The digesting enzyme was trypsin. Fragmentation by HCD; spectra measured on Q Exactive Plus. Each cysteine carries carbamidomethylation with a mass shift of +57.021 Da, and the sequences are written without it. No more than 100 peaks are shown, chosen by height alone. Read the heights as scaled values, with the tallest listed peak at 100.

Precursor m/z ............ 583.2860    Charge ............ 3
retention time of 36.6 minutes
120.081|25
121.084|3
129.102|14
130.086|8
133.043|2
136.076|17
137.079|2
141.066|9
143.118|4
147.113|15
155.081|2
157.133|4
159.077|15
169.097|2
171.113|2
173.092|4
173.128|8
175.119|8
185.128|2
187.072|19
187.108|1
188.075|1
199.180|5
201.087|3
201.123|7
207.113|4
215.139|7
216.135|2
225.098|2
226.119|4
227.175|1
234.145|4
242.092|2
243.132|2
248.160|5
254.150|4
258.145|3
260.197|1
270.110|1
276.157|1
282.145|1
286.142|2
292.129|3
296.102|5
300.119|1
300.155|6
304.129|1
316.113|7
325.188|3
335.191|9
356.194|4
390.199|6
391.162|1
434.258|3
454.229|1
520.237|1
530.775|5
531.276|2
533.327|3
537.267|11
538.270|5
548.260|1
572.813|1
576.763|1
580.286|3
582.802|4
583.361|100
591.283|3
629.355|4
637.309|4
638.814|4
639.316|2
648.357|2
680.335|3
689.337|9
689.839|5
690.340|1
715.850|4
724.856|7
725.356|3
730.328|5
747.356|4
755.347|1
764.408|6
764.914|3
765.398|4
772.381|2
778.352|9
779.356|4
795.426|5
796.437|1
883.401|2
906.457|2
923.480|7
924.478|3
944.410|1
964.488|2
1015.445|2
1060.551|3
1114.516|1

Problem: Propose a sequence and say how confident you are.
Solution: ADLATSEHQFDVVSTK
Match confidence: 99%

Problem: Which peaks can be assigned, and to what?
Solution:
- 120.081: imm(F)
- 121.084: imm(F)+i
- 129.102: y1-18
- 130.086: y1-17
- 147.113: y1
- 159.077: a2
- 187.072: b2
- 188.075: b2+i
- 248.160: y2
- 282.145: b3-18
- 300.155: b3
- 335.191: y3
- 391.162: QFD internal
- 434.258: y4
- 454.229: b5-18
- 530.775: y9^2
- 531.276: y9^2+i
- 533.327: y5
- 638.814: y11^2
- 639.316: y11^2+i
- 648.357: y6
- 680.335: y12-18^2
- 689.337: y12^2
- 689.839: y12^2+i
- 690.340: y12^2+2i
- 715.850: y13-18^2
- 724.856: y13^2
- 725.356: y13^2+i
- 772.381: y14-18^2
- 795.426: y7
- 906.457: y8-17
- 923.480: y8
- 924.478: y8+i
- 1060.551: y9

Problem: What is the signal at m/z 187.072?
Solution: m/z 187.072 is due to b2, that is, the first 2 residues (AD), charge 1+.

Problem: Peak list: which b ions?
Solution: b2 and b3.

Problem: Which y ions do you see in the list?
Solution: y1, y2, y3, y4, y5, y6, y7, y8, y9, y11, y12 and y13.

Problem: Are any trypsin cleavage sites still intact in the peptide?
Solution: Zero missed sites.